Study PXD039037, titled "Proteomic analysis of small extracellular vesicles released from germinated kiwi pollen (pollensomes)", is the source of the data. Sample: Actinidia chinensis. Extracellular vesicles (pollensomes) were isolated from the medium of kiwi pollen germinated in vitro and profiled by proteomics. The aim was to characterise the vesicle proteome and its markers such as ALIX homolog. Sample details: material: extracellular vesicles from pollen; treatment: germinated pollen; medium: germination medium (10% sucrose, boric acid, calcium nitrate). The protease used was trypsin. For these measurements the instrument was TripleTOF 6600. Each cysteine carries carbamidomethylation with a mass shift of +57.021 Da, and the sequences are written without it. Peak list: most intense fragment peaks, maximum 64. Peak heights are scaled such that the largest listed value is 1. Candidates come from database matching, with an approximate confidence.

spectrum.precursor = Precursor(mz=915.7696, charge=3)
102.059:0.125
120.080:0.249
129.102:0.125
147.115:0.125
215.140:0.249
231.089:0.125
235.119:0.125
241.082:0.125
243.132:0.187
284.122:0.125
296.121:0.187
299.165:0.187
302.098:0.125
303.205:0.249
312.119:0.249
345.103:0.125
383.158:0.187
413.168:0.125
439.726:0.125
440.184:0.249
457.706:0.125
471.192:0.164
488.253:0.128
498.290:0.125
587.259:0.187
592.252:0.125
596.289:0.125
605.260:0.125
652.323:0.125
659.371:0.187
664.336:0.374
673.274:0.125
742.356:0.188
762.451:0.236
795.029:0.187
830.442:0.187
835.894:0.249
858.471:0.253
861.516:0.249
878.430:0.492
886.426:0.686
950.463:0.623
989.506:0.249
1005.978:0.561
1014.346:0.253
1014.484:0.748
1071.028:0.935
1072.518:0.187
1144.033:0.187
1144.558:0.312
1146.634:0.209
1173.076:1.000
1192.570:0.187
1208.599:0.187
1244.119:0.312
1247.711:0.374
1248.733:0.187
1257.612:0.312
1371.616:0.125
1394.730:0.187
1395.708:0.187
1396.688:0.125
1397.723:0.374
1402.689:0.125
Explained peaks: 147.115 = y1 +K | 303.205 = y3 +GV | 659.371 = y7 | 858.471 = y9 +AQ | 989.506 = y10 +M | 1257.612 = y12 +MH | 835.894 = y16++ | 886.426 = y17++ +T | 950.463 = y18++ +Q | 1014.484 = y19++ +Q | 1071.028 = y20++ +L | 1144.558 = y21++ +F | 1173.076 = y22++ +G | 1208.599 = y23++ +A | 1244.119 = y24++ +A | 605.260 = b6 | 129.102 = y1-H2O | 1005.978 = y19-NH3++ | 241.082 = b2-H2O | 312.119 = b3-H2O | 383.158 = b4-H2O | 440.184 = b5-H2O | 1371.616 = b13-H2O | 120.080 = imm F
Peptide matches:
1) EEAAGFLQQTGEQVMHMAQGAIDGVK - 0.99
PTMs: none | Calculated mass: 2744.2898 Da | Matched intensity: 53% | Protein's organism: Actinidia chinensis | Neutral mass: 2744.287 Da | Stretches of unproven order: G11-V14, M15-H16, A18-Q19, G20-D23, G24-V25